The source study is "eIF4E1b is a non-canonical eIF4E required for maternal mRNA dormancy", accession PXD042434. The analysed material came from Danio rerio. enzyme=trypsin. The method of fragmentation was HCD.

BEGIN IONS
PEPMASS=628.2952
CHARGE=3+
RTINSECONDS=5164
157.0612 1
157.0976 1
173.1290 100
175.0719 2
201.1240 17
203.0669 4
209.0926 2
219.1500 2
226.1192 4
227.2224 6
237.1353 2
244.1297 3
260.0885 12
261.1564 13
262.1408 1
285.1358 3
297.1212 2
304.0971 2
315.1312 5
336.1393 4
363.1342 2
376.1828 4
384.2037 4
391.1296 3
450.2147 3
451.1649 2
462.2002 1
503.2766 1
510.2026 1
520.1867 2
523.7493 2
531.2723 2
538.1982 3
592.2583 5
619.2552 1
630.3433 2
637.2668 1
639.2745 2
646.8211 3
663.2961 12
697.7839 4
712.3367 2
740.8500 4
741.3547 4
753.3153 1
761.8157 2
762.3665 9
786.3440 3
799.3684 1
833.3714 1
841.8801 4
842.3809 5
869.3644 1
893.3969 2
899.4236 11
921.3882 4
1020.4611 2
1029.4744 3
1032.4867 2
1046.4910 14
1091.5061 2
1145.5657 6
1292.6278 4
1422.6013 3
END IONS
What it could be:
- SLSDGMFVFHVASEDNK [99%]
Chemical formula: C82H123N21O28S
Intensity explained: 79%
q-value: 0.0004
From protein: Unconventional myosin-Ic (myo1cb, A0A286Y9H2)
Location: 977-993
Marked peaks: 173.1290 is a2, 175.0719 is int. SD-CO, 201.1240 is b2, 203.0669 is int. SD, 237.1353 is int. HV, 244.1297 is y2-NH3, 260.0885 is int. SDG, 261.1564 is y2, 285.1358 is int. FH, 304.0971 is int. DGM, 336.1393 is int. GMF, 376.1828 is y3, 384.2037 is int. VFH, 391.1296 is int. SDGM, 450.2147 is y8²⁺, 451.1649 is int. DGMF, 523.7493 is y9²⁺, 531.2723 is int. FVFH, 592.2583 is y5, 646.8211 is y11²⁺, 663.2961 is y6, 712.3367 is y12²⁺, 740.8500 is y13²⁺, 741.3547 is y13²⁺ iso1, 762.3665 is y7, 833.3714 is y15-NH3²⁺, 841.8801 is y15²⁺, 842.3809 is y15²⁺ iso1, 899.4236 is y8, 1029.4744 is y9-NH3, 1046.4910 is y9, 1145.5657 is y10, 1292.6278 is y11